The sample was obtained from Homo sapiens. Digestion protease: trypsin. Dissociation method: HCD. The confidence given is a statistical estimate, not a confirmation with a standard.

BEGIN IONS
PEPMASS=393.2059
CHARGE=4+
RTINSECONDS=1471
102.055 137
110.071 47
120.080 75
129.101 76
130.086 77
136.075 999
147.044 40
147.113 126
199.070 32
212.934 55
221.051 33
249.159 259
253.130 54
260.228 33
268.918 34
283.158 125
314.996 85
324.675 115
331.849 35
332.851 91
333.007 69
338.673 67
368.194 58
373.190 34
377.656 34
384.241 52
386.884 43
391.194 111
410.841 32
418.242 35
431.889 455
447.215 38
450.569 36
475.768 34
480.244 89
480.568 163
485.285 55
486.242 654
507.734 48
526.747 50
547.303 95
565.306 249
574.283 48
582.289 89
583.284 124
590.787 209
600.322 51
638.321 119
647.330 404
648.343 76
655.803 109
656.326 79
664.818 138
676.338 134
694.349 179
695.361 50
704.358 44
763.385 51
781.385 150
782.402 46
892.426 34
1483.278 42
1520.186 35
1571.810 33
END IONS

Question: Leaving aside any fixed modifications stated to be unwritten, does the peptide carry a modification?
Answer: Nope.

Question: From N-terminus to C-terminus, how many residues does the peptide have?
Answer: Peptide length = 12 residues.

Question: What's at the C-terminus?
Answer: Lysine [K].

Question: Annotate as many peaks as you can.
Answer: 147.11: y1 +K | 418.24: y3 +RD | 565.31: y4 +F | 283.16: y4 2+ | 694.35: y5 +E | 781.39: y6 +S | 391.19: y6 2+ | 590.79: y9 2+ +RNE | 647.33: y10 2+ +L | 431.89: y10 3+ | 486.24: y11 3+ +Y | 129.10: y1-H2O | 130.09: y1-NH3 | 547.30: y4-H2O | 676.34: y5-H2O | 338.67: y5-H2O 2+ | 638.32: y10-H2O 2+ | 249.16: a2 | 102.06: imm(E) | 120.08: imm(F) | 136.08: imm(Y)

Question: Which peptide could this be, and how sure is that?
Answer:
1. IYLRNESEFRDK (prob. 99%)

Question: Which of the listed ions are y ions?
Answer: y1, y3, y4, y5, y6, y9, y10 and y11.

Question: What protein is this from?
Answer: Integrin alpha-5 (ITGA5, P08648), residues 589 to 600.

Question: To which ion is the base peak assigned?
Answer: The identity of the m/z 136.075 peak is imm(Y): the immonium ion of tyrosine.

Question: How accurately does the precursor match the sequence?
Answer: Referenced to the computed m/z of 393.2060, the error is -0.1 ppm.